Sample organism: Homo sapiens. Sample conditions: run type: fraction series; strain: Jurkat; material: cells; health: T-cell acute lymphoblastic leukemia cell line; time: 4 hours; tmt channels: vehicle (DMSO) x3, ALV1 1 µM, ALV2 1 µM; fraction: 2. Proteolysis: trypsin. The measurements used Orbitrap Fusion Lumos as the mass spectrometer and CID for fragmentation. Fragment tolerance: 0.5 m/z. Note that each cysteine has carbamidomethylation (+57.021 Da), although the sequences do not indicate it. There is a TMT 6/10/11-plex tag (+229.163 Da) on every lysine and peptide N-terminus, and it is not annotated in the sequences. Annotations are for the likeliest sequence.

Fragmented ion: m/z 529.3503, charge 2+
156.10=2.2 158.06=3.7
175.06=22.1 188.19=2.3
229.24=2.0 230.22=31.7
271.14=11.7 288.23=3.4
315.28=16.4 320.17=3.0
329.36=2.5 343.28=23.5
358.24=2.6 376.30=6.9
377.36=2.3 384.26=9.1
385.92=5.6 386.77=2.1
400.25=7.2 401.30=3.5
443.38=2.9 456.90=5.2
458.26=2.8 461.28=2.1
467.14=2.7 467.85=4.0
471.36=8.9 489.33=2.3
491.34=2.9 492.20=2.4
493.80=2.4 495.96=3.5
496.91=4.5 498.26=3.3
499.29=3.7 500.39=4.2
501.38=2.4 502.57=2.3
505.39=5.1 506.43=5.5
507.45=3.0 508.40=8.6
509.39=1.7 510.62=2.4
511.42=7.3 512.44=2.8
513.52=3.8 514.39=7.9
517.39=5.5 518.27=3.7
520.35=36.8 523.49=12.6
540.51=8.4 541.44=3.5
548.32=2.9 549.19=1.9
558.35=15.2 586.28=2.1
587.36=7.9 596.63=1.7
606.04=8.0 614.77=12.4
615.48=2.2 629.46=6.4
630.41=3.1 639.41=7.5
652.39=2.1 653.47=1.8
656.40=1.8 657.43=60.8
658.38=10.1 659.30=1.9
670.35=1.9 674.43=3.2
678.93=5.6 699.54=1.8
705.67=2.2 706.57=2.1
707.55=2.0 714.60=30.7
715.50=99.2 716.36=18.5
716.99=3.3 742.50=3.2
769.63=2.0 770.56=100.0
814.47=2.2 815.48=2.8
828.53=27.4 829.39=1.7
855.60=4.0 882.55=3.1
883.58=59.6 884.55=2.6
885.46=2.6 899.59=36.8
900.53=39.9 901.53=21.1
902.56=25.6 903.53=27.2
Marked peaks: y1 175.06; y2 288.23; y3 401.30; y4 500.39; y5 587.36; y7 715.50; b1 343.28; b2 400.25; b3 471.36; b4 558.35; b5 657.43; b6 770.56; b7 883.58; y1-NH3 158.06; y2-NH3 271.14; y3-NH3 384.26; b5-H2O 639.41; a1 315.28; a3 443.38; precursor-H2O 2+ 520.35; y7 13C 716.36; b7 13C 884.55
ID: LGASVLLR
Conf.: firm
Modified residues: only the fixed ones | Precursor error: +0.2 ppm | Matched intensity: 51% | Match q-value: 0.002 | From protein: Capping protein, Arp2/3 and myosin-I linker protein 2 (CARMIL2, Q6F5E8) | Residues: 596-603 | Taxon: Homo sapiens